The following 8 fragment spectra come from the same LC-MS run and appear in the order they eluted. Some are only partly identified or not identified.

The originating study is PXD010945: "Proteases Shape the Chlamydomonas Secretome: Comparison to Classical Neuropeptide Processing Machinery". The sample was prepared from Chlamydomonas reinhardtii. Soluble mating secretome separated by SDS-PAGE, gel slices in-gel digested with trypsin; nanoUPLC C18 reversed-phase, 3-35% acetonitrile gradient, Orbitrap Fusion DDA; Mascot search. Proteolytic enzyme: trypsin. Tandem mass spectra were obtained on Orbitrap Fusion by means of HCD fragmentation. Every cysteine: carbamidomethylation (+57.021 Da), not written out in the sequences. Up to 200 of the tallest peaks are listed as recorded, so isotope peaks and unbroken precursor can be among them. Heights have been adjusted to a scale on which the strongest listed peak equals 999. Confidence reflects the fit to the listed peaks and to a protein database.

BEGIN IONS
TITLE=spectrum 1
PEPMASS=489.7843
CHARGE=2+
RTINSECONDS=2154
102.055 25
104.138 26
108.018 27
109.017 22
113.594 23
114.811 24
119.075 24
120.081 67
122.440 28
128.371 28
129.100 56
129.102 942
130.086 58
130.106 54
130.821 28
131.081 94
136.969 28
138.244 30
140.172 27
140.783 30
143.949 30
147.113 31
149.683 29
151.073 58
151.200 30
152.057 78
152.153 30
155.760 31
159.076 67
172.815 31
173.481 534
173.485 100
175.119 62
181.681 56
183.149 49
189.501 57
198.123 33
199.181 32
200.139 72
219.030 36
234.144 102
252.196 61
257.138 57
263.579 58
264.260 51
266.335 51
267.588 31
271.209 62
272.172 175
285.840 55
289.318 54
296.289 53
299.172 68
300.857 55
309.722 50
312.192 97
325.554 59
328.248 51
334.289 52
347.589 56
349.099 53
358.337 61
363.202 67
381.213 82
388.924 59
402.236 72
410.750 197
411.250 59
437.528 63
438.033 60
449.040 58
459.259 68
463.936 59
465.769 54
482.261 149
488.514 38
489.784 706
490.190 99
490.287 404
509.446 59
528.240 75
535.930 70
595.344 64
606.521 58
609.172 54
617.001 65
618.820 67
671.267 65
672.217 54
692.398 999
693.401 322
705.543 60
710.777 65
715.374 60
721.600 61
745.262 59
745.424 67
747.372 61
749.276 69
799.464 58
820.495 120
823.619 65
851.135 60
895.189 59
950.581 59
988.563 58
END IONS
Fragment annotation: 147.113 -> y1 +K, 234.144 -> y2 +S, 381.213 -> y3 +F, 482.261 -> y4 +T, 595.344 -> y5 +L, 692.398 -> y6 +P, 820.495 -> y7 +K, 410.750 -> y7 2+, 159.076 -> b2 +SA, 745.424 -> b7, 129.102 -> y1-H2O, 130.086 -> y1-NH3, 363.202 -> y3-H2O, 402.236 -> y7-NH3 2+, 131.081 -> a2, 489.784 -> prec 2+, 312.192 -> internal-PLT, 459.259 -> internal-PLTF, 120.081 -> imm F, 130.106 -> y1-H2O 13C, 411.250 -> y7 2+ 13C, 490.287 -> prec 2+ 13C, 693.401 -> y6 13C
Best match: SAKPLTFSK
How sure: 99%
Elemental formula: C45H75N11O13
Backbone bonds with an ion: 7 of 8
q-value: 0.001
Protein's organism: Chlamydomonas reinhardtii
Order not fixed by the main ion series: S1-A2

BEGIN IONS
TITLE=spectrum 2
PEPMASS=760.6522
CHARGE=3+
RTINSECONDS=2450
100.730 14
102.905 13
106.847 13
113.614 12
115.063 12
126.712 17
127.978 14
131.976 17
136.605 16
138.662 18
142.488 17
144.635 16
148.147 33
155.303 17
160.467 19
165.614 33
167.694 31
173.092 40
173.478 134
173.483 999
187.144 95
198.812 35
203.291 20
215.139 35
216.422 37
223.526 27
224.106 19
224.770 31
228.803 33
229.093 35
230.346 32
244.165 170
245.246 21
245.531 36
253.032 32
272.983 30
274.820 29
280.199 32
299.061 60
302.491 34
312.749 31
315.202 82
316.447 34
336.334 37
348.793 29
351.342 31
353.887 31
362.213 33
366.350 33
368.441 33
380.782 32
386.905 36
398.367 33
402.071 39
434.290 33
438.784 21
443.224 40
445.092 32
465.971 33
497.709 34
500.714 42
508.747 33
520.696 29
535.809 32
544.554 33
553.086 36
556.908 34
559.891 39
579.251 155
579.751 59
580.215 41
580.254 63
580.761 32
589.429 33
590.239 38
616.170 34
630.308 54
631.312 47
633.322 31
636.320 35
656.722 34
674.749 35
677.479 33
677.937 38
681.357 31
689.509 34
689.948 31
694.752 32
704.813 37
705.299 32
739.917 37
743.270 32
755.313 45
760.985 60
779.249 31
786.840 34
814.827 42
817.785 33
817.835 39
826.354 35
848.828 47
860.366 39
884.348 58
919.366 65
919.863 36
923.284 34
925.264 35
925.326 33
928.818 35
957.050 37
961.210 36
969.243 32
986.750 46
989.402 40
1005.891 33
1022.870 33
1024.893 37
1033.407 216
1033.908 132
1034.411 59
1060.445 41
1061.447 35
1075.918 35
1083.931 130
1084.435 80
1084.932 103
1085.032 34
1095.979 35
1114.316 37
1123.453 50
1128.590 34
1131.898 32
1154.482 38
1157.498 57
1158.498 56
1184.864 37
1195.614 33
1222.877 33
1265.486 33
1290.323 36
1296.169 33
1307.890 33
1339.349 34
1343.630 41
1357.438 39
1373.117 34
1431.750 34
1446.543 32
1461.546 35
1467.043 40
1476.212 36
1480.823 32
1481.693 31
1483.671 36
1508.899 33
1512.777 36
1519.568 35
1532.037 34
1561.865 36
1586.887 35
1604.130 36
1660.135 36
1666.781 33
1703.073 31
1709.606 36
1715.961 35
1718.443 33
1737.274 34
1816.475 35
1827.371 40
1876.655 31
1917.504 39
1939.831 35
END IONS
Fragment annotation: 244.165 -> y2 +PK, 315.202 -> y3 +A, 630.308 -> y6 +GEE, 860.366 -> y8 +DD, 989.402 -> y9 +E, 1060.445 -> y10 +A, 1157.498 -> y11 +P, 579.251 -> y11 2+, 919.366 -> y17 2+, 1033.407 -> y19 2+ +NN, 1083.931 -> y20 2+ +T, 215.139 -> b2 +IT, 443.224 -> b4 +NN, 1123.453 -> b10, 1024.893 -> y19-NH3 2+, 187.144 -> a2, 579.751 -> y11 2+ 13C, 580.254 -> y11 2+ 13C2, 580.761 -> y11 2+ 13C3, 919.863 -> y17 2+ 13C, 1033.908 -> y19 2+ 13C, 1034.411 -> y19 2+ 13C2, 1061.447 -> y10 13C, 1084.435 -> y20 2+ 13C, 1084.932 -> y20 2+ 13C2, 1158.498 -> y11 13C
Best match: ITNNAAEEEEPAEDDGEEAPK and a sodium ion in place of a proton (+21.982 Da), position not fixed by the fragments
How sure: 90%
Protein's organism: Chlamydomonas reinhardtii

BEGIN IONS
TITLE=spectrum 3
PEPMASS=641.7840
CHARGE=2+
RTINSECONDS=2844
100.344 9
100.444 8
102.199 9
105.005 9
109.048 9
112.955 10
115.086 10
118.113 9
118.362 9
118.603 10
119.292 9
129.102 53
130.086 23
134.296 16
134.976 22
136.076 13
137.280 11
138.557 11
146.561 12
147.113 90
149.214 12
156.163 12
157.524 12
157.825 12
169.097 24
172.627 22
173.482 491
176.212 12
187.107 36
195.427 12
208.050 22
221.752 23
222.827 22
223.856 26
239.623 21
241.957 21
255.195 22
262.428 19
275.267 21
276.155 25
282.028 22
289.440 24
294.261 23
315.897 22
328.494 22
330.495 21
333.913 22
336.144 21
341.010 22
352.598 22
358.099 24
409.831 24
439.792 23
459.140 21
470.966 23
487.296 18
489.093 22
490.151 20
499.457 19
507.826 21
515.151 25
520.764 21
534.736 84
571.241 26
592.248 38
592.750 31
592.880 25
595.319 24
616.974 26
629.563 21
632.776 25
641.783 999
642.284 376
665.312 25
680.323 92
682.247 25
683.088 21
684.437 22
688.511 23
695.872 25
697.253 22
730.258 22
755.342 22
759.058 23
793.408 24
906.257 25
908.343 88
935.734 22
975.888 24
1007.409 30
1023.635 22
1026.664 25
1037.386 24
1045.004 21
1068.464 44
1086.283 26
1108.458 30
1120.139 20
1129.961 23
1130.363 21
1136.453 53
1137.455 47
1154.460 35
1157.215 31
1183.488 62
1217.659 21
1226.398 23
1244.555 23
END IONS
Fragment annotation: 147.113 -> y1 +K, 276.155 -> y2 +E, 680.323 -> y6, 793.408 -> y7 +I, 1068.464 -> y9 +DC, 534.736 -> y9 2+, 1183.488 -> y10 +D, 592.248 -> y10 2+, 908.343 -> b8, 1007.409 -> b9 +V, 1136.453 -> b10 +E, 129.102 -> y1-H2O, 130.086 -> y1-NH3, 187.107 -> a2, 1108.458 -> a10, 632.776 -> prec-H2O 2+, 641.783 -> prec 2+, 592.750 -> y10 2+ 13C, 642.284 -> prec 2+ 13C, 1137.455 -> b10 13C
Best match: VDDCIGPEVEK, carrying a sodium ion in place of a proton (+21.982 Da) at an undetermined site
How sure: 90%

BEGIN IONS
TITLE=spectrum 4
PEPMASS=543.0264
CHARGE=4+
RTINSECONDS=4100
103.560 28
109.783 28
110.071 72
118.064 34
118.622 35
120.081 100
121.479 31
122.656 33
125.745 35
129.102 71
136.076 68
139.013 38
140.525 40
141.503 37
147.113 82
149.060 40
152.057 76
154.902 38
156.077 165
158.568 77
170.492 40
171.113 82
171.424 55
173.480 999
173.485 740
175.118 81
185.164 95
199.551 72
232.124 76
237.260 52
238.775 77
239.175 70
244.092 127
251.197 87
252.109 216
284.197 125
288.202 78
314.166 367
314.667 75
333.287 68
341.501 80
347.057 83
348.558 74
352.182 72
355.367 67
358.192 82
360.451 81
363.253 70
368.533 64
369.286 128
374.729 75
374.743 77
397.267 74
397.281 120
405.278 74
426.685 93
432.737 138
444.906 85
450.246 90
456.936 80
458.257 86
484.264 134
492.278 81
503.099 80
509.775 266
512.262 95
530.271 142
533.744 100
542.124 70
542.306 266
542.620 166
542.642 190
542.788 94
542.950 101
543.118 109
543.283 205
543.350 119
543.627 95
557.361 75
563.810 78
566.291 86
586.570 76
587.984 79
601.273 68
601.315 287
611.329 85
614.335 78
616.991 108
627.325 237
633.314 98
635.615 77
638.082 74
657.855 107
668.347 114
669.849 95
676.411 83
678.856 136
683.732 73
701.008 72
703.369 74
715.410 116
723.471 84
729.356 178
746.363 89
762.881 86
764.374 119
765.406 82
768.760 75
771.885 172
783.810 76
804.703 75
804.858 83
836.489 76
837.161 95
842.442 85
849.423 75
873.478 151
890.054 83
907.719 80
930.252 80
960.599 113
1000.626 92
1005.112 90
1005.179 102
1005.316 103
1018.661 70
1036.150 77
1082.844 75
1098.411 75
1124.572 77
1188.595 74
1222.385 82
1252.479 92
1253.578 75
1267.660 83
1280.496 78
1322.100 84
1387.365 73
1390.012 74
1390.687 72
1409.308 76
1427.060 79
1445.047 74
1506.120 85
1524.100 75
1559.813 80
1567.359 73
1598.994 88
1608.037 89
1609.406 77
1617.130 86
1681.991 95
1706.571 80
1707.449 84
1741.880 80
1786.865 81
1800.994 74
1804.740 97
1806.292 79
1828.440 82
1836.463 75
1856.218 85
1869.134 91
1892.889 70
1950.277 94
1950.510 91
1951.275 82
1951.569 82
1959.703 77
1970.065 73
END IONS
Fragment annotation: 156.077 -> y1 +H, 530.271 -> y5, 627.325 -> y6 +P, 314.166 -> y6 2+, 252.109 -> b2 +HN, 450.246 -> b4 +VV, 676.411 -> b6 +IL, 563.810 -> b10 2+, 614.335 -> b11 2+ +T, 678.856 -> b12 2+ +E, 771.885 -> b14 2+ +AD, 566.291 -> b16 3+ +PG, 669.849 -> b12-H2O 2+, 762.881 -> b14-H2O 2+, 110.071 -> imm H, 120.081 -> imm F, 314.667 -> y6 2+ 13C
Best match: HNVVILANHQTEADPGVFAH
How sure: 99%
Elemental formula: C96H145N29O29
Backbone bonds with an ion: 10 of 19
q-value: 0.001
Protein's organism: Chlamydomonas reinhardtii
Order not fixed by the main ion series: H1-N2, A7-Q10, A13-D14, V17-A19

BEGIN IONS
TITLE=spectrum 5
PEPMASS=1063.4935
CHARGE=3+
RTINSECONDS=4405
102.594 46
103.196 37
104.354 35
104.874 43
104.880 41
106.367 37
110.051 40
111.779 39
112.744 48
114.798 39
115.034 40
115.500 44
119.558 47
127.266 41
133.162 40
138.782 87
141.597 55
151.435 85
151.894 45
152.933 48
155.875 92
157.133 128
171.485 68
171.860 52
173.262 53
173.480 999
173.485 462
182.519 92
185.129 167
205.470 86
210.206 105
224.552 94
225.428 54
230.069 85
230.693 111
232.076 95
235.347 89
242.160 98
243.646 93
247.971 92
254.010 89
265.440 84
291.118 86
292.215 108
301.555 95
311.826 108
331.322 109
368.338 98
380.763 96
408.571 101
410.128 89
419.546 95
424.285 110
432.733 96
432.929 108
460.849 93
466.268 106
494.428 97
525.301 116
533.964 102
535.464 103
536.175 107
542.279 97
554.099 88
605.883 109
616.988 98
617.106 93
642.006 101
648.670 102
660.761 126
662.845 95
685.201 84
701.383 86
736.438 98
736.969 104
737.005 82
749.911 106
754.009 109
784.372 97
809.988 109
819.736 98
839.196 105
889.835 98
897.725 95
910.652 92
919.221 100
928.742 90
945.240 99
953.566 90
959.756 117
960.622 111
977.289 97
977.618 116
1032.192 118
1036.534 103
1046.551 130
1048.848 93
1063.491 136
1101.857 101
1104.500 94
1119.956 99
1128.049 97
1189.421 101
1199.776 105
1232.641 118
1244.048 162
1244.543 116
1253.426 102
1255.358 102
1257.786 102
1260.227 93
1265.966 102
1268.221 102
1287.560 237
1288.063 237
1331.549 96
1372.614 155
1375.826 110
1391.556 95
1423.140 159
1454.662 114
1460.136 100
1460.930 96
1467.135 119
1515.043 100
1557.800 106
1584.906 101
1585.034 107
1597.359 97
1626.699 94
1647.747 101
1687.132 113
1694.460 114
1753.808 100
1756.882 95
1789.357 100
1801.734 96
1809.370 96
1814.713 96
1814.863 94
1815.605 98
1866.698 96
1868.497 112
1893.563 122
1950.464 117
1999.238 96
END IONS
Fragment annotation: 1244.048 -> y23 2+, 1287.560 -> y24 2+ +S, 1372.614 -> y26 2+ +GL, 1423.140 -> y27 2+ +T, 185.129 -> b2 +AL, 701.383 -> b8, 157.133 -> a2, 1244.543 -> y23 2+ 13C, 1288.063 -> y24 2+ 13C
Best match: ALASTGLSASDVNYVNAHATSTQAGDM[Oxidation]AEYR picked at isotope +1
How sure: 60%

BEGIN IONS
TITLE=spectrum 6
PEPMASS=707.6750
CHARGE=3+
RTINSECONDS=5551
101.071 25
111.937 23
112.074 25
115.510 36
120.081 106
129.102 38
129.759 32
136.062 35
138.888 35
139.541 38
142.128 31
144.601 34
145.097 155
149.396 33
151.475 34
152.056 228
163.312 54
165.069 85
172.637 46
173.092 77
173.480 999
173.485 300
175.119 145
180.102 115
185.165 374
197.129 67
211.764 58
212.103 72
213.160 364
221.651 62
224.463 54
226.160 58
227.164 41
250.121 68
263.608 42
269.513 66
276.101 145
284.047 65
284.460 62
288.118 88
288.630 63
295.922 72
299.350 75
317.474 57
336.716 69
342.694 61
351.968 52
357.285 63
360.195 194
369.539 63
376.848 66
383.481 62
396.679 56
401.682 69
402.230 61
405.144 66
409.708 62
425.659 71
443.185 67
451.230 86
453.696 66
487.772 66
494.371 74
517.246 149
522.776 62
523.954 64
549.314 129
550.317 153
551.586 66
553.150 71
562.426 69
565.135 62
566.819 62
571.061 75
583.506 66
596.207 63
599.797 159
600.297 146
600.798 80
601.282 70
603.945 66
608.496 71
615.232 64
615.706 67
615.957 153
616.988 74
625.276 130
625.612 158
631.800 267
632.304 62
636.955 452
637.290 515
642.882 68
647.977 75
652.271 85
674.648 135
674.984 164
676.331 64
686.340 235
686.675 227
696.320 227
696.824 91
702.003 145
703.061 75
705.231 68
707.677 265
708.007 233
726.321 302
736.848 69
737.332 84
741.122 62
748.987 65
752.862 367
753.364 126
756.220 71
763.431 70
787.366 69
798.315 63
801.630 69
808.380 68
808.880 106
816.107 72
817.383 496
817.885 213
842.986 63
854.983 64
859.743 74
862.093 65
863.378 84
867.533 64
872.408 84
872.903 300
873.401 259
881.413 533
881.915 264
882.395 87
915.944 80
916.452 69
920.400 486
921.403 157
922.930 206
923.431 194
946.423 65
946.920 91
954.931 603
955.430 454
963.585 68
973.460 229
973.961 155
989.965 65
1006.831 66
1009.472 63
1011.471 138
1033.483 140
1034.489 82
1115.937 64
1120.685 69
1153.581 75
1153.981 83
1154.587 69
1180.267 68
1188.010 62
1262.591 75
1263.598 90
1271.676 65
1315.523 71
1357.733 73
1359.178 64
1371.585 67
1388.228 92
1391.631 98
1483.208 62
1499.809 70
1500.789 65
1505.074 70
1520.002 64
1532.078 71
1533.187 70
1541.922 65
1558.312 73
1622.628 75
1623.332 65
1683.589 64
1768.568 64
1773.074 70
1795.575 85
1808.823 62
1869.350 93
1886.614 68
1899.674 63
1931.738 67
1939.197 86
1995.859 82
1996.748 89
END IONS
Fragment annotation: 175.119 -> y1 +R, 451.230 -> y3 +FE, 726.321 -> y5 +GW[Dioxidation], 863.378 -> y6 +H, 920.400 -> y7 +G, 1033.483 -> y8 +L, 517.246 -> y8 2+, 1262.591 -> y10 +TQ, 631.800 -> y10 2+, 1391.631 -> y11 +E, 696.320 -> y11 2+, 752.862 -> y12 2+ +L, 817.383 -> y13 2+ +E, 881.413 -> y14 2+ +Q, 954.931 -> y15 2+ +M[Oxidation], 636.955 -> y15 3+, 1011.471 -> y16 2+ +L, 674.648 -> y16 3+, 213.160 -> b2 +VL, 360.195 -> b3 +M[Oxidation], 652.271 -> y4-NH3, 808.380 -> y13-H2O 2+, 872.408 -> y14-H2O 2+, 872.903 -> y14-NH3 2+, 922.930 -> y15-CH4SO 2+, 946.423 -> y15-NH3 2+, 185.165 -> a2, 686.340 -> prec-CH4SO 3+, 702.003 -> prec-NH3 3+, 707.677 -> prec 3+, 276.101 -> internal-M[Oxidation]Q, 405.144 -> internal-M[Oxidation]QE, 101.071 -> imm Q, 120.081 -> imm F, 632.304 -> y10 2+ 13C, 637.290 -> y15 3+ 13C, 674.984 -> y16 3+ 13C, 686.675 -> prec-CH4SO 3+ 13C, 696.824 -> y11 2+ 13C, 708.007 -> prec 3+ 13C, 753.364 -> y12 2+ 13C, 808.880 -> y13-H2O 2+ 13C, 817.885 -> y13 2+ 13C, 873.401 -> y14-NH3 2+ 13C, 881.915 -> y14 2+ 13C, 921.403 -> y7 13C, 923.431 -> y15-CH4SO 2+ 13C, 946.920 -> y15-NH3 2+ 13C, 955.430 -> y15 2+ 13C, 1034.489 -> y8 13C, 1263.598 -> y10 13C
Best match: VLM[Oxidation]QELETQLGHGW[Dioxidation]FER
How sure: 90%
Elemental formula: C93H141N25O30S
Backbone bonds with an ion: 13 of 16
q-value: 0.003
Order not fixed by the main ion series: T8-Q9, G13-W14, F15-E16

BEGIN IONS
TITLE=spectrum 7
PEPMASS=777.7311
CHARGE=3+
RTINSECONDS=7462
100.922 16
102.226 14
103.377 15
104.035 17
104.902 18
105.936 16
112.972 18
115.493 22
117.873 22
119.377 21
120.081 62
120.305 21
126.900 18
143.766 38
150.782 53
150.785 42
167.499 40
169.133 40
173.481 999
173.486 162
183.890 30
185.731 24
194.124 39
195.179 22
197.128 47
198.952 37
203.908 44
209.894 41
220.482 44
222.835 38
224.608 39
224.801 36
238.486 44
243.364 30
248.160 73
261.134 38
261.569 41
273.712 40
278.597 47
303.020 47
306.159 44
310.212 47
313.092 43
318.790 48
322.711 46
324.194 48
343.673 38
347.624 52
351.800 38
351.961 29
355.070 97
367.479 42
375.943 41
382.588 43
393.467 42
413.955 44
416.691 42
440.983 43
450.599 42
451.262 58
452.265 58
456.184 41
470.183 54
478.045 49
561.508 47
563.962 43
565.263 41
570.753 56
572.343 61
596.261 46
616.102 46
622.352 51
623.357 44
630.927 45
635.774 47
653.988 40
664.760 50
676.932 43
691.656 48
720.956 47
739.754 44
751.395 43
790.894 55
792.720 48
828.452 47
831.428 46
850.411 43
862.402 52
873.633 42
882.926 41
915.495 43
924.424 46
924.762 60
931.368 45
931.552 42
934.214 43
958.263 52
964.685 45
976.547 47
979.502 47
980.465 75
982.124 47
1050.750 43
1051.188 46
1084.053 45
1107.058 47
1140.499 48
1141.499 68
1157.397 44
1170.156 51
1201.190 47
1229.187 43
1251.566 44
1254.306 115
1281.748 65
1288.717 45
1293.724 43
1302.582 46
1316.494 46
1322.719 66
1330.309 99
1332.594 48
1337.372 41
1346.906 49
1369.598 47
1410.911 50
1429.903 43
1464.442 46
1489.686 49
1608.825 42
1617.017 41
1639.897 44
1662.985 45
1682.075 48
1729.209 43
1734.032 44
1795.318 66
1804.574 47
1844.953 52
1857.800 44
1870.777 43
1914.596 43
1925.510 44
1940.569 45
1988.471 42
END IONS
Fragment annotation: 248.160 -> y2 +TK, 622.352 -> y5 +NFI, 751.395 -> y6 +E, 980.465 -> y8 +ND, 1140.499 -> y9 +C, 570.753 -> y9 2+, 197.128 -> b2 +VP, 572.343 -> b5 +VLY, 976.547 -> b9, 1107.058 -> y19-H2O 2+, 169.133 -> a2, 120.081 -> imm F, 623.357 -> y5 13C, 1141.499 -> y9 13C
Best match: VPVLYFLSGLTCNDENFITK picked at isotope +1
How sure: 90%
Elemental formula: C107H164N24O32S
Backbone bonds with an ion: 8 of 19
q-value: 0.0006
Protein's organism: Chlamydomonas reinhardtii
Order not fixed by the main ion series: V1-P2, V3-Y5, F6-G9, L10-T11, N13-D14, N16-I18, T19-K20

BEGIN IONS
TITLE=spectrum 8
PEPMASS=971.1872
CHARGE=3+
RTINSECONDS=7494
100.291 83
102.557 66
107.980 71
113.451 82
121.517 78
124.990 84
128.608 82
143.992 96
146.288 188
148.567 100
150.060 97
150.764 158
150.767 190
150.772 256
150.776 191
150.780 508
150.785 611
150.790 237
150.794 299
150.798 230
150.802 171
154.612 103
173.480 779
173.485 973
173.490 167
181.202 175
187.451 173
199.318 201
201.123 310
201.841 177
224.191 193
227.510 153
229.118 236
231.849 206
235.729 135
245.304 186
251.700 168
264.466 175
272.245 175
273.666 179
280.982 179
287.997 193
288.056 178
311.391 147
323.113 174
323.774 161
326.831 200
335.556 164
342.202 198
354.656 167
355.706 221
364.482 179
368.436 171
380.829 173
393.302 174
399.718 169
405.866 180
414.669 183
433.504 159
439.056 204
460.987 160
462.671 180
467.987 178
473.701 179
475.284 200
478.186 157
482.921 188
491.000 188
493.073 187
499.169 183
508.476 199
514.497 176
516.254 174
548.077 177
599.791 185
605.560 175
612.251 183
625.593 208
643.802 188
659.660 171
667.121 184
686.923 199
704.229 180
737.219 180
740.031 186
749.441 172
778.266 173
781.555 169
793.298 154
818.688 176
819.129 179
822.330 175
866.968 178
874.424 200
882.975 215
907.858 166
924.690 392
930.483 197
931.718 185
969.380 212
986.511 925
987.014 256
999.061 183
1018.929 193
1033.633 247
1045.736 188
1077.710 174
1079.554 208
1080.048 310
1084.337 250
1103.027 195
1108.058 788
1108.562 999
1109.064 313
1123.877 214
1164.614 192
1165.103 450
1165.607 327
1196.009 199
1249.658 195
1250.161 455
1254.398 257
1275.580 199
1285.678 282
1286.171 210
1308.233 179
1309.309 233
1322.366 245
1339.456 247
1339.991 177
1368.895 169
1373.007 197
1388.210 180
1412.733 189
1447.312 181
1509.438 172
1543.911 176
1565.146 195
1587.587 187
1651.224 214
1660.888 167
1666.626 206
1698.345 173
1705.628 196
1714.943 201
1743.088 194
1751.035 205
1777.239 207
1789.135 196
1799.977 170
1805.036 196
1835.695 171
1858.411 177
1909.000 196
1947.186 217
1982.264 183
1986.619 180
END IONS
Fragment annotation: 1412.733 -> y11, 986.511 -> y16 2+, 1079.554 -> y17 2+ +W, 1108.058 -> y18 2+ +G, 1164.614 -> y19 2+ +L, 1249.658 -> y21 2+ +GL, 229.118 -> b2 +EV, 342.202 -> b3 +L, 201.123 -> a2, 987.014 -> y16 2+ 13C, 1080.048 -> y17 2+ 13C, 1108.562 -> y18 2+ 13C, 1109.064 -> y18 2+ 13C2, 1250.161 -> y21 2+ 13C
Best match: EVLAGLLGWPLDHPELETVYLQVYR picked at isotope +1
How sure: 55%